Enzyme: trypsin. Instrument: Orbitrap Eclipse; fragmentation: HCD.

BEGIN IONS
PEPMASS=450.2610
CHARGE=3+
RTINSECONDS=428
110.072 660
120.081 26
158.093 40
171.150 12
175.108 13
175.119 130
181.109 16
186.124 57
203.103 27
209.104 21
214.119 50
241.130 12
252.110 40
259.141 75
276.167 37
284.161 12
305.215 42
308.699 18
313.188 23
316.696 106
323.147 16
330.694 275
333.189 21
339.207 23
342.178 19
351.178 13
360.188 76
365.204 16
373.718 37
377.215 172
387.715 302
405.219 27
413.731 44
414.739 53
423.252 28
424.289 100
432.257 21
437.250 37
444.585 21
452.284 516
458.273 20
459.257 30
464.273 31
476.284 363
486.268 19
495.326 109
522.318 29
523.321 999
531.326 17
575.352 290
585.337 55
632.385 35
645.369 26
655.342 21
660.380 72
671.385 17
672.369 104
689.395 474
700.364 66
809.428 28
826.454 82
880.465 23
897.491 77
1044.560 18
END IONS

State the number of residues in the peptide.
Its length is 9 residues.

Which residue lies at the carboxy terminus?
The residue is arginine (R).

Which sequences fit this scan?
1) (tmtpro)-FAHNVVTTR: 99%

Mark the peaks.
110.072 (imm H); 120.081 (imm F); 158.093 (y1-NH3); 175.108 (TT-CO internal); 175.119 (y1); 181.109 (AH-CO internal); 186.124 (NV-CO internal); 203.103 (TT internal); 209.104 (AH internal); 214.119 (NV internal); 252.110 (HN internal); 259.141 (y2-NH3); 276.167 (y2); 305.215 (intact tag); 313.188 (NVV internal); 323.147 (AHN internal); 330.694 (b3^2); 351.178 (HNV internal); 360.188 (y3-NH3); 377.215 (y3); 387.715 (b4^2); 405.219 (y7-NH3^2); 413.731 (y7^2); 424.289 (a1); 437.250 (b5^2); 444.585 (prec-NH3^3); 452.284 (b1); 458.273 (y4-H2O); 459.257 (y4-NH3); 476.284 (y4); 495.326 (a2); 523.321 (b2); 575.352 (y5); 632.385 (a3); 660.380 (b3); 671.385 (y6-H2O); 672.369 (y6-NH3); 689.395 (y6); 809.428 (y7-NH3); 826.454 (y7); 880.465 (y8-NH3); 897.491 (y8)

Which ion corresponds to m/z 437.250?
m/z 437.250 = b5^2; the first 5 residues (FAHNV), charge 2+.